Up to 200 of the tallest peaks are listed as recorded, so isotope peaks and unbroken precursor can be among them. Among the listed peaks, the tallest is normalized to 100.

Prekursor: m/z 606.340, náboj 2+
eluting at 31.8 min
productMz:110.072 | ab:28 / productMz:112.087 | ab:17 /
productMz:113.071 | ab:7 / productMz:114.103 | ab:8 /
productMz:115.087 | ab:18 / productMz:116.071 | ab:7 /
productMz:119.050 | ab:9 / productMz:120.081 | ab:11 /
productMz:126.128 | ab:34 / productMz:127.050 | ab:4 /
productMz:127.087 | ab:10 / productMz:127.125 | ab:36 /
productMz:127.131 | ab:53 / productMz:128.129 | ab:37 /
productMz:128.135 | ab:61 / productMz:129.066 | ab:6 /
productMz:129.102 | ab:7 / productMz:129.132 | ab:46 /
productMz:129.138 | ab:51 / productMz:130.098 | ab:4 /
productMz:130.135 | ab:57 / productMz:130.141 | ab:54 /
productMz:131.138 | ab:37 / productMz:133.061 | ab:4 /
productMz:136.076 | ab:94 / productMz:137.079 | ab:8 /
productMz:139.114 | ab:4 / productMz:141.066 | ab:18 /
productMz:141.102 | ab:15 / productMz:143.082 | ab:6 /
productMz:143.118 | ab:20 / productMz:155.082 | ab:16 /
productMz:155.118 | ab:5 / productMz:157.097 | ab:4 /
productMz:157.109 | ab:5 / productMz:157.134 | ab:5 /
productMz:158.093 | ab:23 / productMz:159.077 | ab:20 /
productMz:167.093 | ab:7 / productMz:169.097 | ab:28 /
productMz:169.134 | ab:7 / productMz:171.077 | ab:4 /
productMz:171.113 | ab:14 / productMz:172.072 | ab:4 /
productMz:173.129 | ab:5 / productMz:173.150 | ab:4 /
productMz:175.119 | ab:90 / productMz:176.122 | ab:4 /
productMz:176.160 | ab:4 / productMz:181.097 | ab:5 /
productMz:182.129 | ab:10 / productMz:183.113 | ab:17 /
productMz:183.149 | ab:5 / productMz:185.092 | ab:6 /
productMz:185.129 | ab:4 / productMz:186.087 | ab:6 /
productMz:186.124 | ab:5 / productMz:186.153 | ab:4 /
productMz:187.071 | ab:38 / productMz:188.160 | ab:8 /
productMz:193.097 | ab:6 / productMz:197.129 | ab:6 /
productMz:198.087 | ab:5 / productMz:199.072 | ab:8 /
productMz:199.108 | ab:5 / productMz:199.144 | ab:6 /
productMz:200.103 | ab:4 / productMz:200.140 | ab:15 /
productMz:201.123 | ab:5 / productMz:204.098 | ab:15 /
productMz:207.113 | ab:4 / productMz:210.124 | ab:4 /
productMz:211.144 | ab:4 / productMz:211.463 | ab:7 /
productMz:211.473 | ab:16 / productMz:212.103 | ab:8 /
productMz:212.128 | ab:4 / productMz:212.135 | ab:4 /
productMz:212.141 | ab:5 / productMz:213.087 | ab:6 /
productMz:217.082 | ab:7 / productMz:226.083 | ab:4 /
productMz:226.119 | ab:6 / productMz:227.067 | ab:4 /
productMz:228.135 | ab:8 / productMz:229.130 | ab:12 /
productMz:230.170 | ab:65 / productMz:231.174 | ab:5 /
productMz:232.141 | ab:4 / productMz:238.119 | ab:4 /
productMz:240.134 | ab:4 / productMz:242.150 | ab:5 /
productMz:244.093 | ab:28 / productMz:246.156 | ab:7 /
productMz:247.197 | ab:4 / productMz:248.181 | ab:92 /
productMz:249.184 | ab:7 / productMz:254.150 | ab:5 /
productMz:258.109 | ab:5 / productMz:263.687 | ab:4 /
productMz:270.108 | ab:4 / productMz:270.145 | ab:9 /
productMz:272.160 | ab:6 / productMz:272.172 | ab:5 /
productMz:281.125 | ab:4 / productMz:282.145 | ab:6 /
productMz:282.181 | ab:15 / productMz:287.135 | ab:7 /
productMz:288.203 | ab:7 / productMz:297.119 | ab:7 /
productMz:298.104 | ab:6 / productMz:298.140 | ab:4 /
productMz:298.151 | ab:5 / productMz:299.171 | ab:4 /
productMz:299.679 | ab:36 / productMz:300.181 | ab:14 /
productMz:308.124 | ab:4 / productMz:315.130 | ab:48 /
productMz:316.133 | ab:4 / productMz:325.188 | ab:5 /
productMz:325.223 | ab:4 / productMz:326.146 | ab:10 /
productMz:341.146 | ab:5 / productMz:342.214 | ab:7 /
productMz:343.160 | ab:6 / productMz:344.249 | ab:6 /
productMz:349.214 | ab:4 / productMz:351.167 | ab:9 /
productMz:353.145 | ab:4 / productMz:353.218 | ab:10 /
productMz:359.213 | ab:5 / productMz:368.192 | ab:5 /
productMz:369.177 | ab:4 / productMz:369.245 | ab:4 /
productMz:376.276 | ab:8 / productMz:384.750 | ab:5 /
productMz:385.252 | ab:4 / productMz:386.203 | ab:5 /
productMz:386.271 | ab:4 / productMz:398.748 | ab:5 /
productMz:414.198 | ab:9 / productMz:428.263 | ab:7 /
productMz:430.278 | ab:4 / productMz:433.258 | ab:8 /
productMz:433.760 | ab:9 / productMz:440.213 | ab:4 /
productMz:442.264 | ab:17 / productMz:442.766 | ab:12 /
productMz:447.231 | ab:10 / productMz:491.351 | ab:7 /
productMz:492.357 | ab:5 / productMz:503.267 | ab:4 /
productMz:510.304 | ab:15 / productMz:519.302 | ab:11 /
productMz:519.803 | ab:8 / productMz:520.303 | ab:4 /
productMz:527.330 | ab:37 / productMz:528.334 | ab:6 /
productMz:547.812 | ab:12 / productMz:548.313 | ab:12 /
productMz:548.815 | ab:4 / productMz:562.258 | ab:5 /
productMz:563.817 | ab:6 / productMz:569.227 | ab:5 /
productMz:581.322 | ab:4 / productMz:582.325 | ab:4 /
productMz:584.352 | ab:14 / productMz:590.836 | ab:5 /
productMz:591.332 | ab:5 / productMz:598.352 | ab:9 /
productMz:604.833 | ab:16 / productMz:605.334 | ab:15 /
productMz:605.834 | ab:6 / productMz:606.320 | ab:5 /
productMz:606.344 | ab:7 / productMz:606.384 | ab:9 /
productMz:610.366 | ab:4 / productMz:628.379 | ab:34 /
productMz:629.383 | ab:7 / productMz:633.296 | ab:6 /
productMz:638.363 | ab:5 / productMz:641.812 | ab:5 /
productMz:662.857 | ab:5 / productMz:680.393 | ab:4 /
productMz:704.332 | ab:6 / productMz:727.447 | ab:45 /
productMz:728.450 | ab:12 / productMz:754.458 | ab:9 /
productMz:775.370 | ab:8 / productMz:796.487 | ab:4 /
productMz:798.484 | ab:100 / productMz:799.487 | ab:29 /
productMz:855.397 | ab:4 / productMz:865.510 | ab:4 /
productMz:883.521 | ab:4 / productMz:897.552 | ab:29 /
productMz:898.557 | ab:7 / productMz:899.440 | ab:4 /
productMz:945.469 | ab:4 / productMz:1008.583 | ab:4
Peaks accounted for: 175.119 y1+, 246.156 y2+, 430.278 y4+, 527.330 y5+, 628.379 y6+, 727.447 y7+, 798.484 y8+, 897.552 y9+, 187.071 b2+, 315.130 b3+, 414.198 b4+, 157.109 y1-H2O+, 158.093 y1-NH3+, 229.130 y2-NH3+, 342.214 y3-NH3+, 510.304 y5-NH3+, 610.366 y6-H2O+, 1008.583 y10-NH3+, 297.119 b3-H2O+, 298.104 b3-NH3+, 159.077 a2+, 287.135 a3+, 386.203 a4+, 606.344 precursor++, 254.150 internal AVT-H2O, 270.145 internal TPA, 272.160 internal AVT, 282.181 internal PAL, 299.171 internal QVA, 343.160 internal DQV, 353.218 internal PALA, 112.087 immonium R-NH3, 126.128 reporter, 127.125 reporter, 127.131 reporter, 128.129 reporter, 128.135 reporter, 129.132 reporter, 129.138 reporter, 130.135 reporter, 130.141 reporter, 131.138 reporter, 176.122 y1+ 13C, 316.133 b3+ 13C, 528.334 y5+ 13C, 629.383 y6+ 13C, 728.450 y7+ 13C, 799.487 y8+ 13C, 898.557 y9+ 13C
Leading candidate: ADQVAVTPALAR
Certainty: 0.99
PTMs: none | Elemental formula: C52H90N16O17 | Calculated mass: 1210.6670 Da | Bond coverage: 9 of 11 | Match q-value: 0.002 | Stretches of unproven order: A1-D2, A9-L10

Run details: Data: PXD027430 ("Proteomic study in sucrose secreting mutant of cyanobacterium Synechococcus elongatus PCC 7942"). Derived from Synechococcus elongatus PCC 7942 = FACHB-805. Experimental condition: strain: PCC 7942. Protease for the digest: trypsin. Recorded on Q Exactive HF.